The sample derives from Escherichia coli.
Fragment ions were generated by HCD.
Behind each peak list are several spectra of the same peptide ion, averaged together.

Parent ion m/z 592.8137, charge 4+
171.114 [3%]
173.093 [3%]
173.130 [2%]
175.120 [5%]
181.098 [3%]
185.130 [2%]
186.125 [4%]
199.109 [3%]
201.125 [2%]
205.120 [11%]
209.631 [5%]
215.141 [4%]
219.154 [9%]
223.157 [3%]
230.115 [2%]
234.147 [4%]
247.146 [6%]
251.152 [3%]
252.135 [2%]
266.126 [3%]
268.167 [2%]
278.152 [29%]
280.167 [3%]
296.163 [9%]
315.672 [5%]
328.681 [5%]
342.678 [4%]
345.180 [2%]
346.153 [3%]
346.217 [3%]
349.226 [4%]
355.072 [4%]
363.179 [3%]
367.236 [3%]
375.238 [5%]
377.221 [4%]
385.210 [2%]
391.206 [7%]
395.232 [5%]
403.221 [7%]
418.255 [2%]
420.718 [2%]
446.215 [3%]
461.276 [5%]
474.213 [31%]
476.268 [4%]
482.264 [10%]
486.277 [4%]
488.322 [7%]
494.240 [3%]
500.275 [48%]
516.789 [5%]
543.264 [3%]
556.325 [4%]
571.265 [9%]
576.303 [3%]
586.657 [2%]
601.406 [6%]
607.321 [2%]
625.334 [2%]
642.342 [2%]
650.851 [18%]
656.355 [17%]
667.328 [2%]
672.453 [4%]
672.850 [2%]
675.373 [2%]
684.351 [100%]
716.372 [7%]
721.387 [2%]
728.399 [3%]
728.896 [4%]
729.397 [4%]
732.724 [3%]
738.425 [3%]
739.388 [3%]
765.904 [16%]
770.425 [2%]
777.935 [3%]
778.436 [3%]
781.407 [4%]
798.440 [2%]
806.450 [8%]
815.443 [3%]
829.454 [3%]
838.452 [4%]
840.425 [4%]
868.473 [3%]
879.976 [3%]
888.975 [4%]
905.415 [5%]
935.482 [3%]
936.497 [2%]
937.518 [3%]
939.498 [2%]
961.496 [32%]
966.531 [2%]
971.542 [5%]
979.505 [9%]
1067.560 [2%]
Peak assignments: y2 234.147, y4 461.276, y5 576.303, y6 675.373, y12++ 650.851, y13++ 716.372, y14++ 765.904, y15++ 815.443, y16++ 888.975, y20+++ 732.724, b2 173.093, b3 230.115, b7 739.388, b8 838.452, b9 937.518, y3-NH3 345.180, y12-NH3++ 642.342, y16-H2O++ 879.976
First choice: ATGAYKFVVMPGRDTVVDVQSK
Confidence in the match: near certain
Modified residues: none; Chemical formula: C105H170N28O32S; Monoisotopic mass: 2367.2257 Da; Bonds covered: 11 of 21; Protein match: Glucans biosynthesis protein G (mdoG, P33136); Location: 214-235; Order taken from the database: A1-T2, A4-K6, P11-V16, V19-Q20, S21-K22